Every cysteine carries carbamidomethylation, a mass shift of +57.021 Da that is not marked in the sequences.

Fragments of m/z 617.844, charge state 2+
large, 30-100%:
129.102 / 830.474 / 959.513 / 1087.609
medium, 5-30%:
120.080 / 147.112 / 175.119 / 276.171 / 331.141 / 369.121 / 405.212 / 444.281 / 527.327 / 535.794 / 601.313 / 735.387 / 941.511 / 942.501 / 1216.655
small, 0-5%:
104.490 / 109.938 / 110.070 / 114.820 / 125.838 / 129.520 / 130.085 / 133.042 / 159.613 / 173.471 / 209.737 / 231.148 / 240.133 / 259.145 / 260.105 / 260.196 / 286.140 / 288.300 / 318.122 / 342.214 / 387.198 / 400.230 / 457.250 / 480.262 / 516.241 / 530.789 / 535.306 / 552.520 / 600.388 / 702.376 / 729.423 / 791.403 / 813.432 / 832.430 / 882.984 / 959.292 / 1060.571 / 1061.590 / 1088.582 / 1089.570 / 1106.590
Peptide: FKETERPSIK
Match confidence: high
Calculated mass: 1233.6717 Da
Explained intensity: 70%
Bonds covered: 8 of 9
Fragment annotation: 959.513 -> y8 | 129.102 -> y1-H2O | 1087.609 -> y9 | 830.474 -> y7 | 276.171 -> b2 | 941.511 -> y8-H2O | 405.212 -> b3 | 120.080 -> Imm-F | 147.112 -> y1 | 444.281 -> y4 | 1060.571 -> a9 | 729.423 -> y6 | 516.241 -> int ETER | 1088.582 -> b9 | 791.403 -> b6 | 130.085 -> y1-NH3 | 260.196 -> y2 | 600.388 -> y5 | 480.262 -> y8++ | 535.306 -> y9-H2O++ | 259.145 -> b2-NH3 | 387.198 -> b3-H2O

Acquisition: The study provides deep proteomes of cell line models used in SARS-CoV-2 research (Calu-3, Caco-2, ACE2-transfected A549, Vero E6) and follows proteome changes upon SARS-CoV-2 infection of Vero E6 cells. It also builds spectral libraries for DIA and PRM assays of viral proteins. The sample: material: cells. Proteolysis: trypsin. Spectra were acquired on Orbitrap Fusion Lumos.